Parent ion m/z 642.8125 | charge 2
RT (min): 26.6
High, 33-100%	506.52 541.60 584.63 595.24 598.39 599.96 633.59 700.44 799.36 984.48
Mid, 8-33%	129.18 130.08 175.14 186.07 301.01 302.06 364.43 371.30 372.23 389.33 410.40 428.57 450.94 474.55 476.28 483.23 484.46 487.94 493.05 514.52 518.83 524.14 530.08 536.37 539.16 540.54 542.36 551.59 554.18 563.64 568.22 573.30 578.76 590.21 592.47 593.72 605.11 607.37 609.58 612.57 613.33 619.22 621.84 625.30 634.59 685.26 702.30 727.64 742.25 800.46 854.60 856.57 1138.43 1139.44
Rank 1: AGGDGQVSHSLEK [confident, 99%]
Modifications: none | Monoisotopic mass: 1283.6106 Da | Bond coverage: 9 of 12 | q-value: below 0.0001 | Precursor neutral mass: 1283.610 Da | Order not shown by the fragments: G5-Q6, S8-H9, L11-E12
Explained peaks:
129.18,b2 or y1-H2O
186.07,b3
301.01,b4
371.30,y3-H2O
389.33,y3
476.28,y4
493.05,y9++
568.22,b7-NH3
578.76,y11++
607.37,y12++
633.59,precursor-H2O++
700.44,y6
799.36,y7
800.46,y7 isotope
984.48,y9
1138.43,b12

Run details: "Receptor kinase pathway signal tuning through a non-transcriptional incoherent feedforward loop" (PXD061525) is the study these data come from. Material from Arabidopsis thaliana was analysed. The sample: treatment: CLE45 peptide; material: roots; dose: 20 nM; time: 3 h treatment; extract: anti-GFP immunoprecipitate, gel lane 15-250 kDa. Protein cleavage by trypsin. Spectrometer: Orbitrap Fusion. Low-resolution MS/MS; allow 0.5 m/z on fragment masses.